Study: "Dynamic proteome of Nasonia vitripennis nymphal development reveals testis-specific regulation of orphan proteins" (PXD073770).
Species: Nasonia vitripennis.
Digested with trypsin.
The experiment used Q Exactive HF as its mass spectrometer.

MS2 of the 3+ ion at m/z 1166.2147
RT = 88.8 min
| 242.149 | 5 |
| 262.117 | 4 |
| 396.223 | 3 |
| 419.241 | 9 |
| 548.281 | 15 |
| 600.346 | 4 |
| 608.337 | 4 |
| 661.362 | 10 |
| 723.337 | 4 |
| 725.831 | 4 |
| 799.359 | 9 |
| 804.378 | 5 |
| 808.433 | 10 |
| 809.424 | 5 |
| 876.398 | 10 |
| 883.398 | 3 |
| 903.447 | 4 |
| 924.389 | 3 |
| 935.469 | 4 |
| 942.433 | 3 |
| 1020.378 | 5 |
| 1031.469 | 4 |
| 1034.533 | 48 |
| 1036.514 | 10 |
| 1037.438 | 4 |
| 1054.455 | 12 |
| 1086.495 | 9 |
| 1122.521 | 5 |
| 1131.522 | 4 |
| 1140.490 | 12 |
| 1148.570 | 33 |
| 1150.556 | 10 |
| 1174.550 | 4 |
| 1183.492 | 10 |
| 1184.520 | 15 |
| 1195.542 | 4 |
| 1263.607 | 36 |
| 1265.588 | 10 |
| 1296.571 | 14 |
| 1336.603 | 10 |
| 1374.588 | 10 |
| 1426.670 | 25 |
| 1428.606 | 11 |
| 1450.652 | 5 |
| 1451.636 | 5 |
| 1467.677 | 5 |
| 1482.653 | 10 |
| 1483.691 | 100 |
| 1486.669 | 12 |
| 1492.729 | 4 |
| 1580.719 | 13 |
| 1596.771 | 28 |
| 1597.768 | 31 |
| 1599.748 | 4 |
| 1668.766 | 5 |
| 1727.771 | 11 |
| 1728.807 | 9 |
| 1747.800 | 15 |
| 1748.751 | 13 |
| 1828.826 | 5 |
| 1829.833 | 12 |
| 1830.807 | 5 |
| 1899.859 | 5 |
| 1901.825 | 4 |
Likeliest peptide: GIGSVDAGKDWSYNFATMLGYDNPEFIELMR (strong)
Modified residues: none
Formula: C157H230N38O49S2
Monoisotopic mass: 3495.6115 Da
Explained intensity: 62%
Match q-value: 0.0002
Order taken from the database: G1-W11, S12-Y13, P24-E25, L29-R31
Annotated peaks: 262.117 NF internal, 396.223 b5-18, 419.241 y3, 548.281 y4, 661.362 y5, 725.831 b14(2+), 799.359 b15(2+), 808.433 y6, 876.398 b17-18(2+), 883.398 b10-17, 942.433 b18-17(2+), 1034.533 y8, 1086.495 b11, 1131.522 y9-17, 1148.570 y9, 1263.607 y10, 1336.603 b13, 1426.670 y11, 1450.652 b14, 1483.691 y12, 1580.719 b15-17, 1596.771 y13, 1597.768 y13 isotope, 1668.766 b16, 1727.771 y14, 1828.826 y15, 1899.859 y16